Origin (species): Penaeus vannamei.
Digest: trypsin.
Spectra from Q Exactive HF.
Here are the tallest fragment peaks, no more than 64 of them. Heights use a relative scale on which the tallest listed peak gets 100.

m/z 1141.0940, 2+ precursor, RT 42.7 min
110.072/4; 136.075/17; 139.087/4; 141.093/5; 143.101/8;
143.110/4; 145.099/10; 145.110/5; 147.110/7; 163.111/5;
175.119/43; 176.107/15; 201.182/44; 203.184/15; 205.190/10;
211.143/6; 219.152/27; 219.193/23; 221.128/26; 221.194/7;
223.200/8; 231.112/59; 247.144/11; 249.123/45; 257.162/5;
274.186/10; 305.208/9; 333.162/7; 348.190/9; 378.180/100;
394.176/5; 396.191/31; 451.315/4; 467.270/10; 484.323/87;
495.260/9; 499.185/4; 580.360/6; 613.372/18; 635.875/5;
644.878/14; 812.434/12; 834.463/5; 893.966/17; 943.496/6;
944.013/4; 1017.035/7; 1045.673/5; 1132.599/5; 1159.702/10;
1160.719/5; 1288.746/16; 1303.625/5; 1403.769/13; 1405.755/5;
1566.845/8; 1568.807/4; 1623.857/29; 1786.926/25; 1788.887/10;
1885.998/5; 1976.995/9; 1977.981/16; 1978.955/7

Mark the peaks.
y1 +R 175.119, y2 +V 274.186, y4 +PI 484.323, y5 +E 613.372, y6 +K(+304.21) 1045.673, y7 +N 1159.702, y8 +E 1288.746, y8++ 644.878, y9 +D 1403.769, y10 +Y 1566.845, y11 +G 1623.857, y11++ 812.434, y12 +Y 1786.926, y12++ 893.966, y13 +V 1885.998, y13++ 943.496, y14++ +F 1017.035, b2 +FT 249.123, b3 +F 396.191, b4 +V 495.260, y2-NH3 257.162, y8-H2O++ 635.875, b2-H2O 231.112, b3-H2O 378.180, a2 221.128, int. PI 211.143, int. FV 247.144, int. TFV 348.190, int. YGYD 499.185, Y immonium 136.075

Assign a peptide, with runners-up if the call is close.
FTFVYGYDENK(+304.21)EPIVR
Certainty: 99%

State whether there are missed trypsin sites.
1 in total, after K11.

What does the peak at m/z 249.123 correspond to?
The peak at m/z 249.123 is b2: the first 2 residues (FT), charge 1+.